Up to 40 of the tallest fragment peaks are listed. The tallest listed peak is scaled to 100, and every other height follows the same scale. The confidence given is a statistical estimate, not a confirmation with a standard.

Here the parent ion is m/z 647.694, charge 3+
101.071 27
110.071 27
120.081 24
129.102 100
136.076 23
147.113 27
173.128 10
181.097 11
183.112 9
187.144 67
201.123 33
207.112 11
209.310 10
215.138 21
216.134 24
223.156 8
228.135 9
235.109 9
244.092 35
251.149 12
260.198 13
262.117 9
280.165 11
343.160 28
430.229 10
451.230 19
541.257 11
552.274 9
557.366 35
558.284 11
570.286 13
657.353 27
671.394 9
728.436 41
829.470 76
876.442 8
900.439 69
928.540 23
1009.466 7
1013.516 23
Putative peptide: SKVDQVQDIVTGNPTVIK (confidence 99%)
PTMs: none | Chemical formula: C84H145N23O29 | Share of listed intensity explained: 68% | Bonds covered: 11 of 17 | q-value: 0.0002 | Measured neutral mass: 1940.060 Da | Residues whose order the peaks leave open: S1-K2, V3-D4, Q7-D8, G12-N13, P14-V16
Explained peaks:
ion	m/z
y1-H2O	129.102
y8	829.470
b8	900.439
y7	728.436
y5	557.366
int(DQ)	244.092
int(VT)	201.123
int(VDQ)	343.160
b6	657.353
imm(Q)	101.071
y1	147.113
b2	216.134
b9	1013.516
y9	928.540
y2	260.198
b5	558.284
b5-NH3	541.257
int(VT-CO)	173.128
b4	430.229
int(VT-H2O)	183.112
int(QV)	228.135

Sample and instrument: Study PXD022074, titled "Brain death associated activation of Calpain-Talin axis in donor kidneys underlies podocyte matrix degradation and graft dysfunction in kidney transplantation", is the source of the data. Source organism: Homo sapiens. Recorded for this sample: run type: fraction series; material: kidney cortex biopsy, pooled; fraction: gel slice 05. The peptides result from digestion with trypsin. Recorded on Q Exactive HF.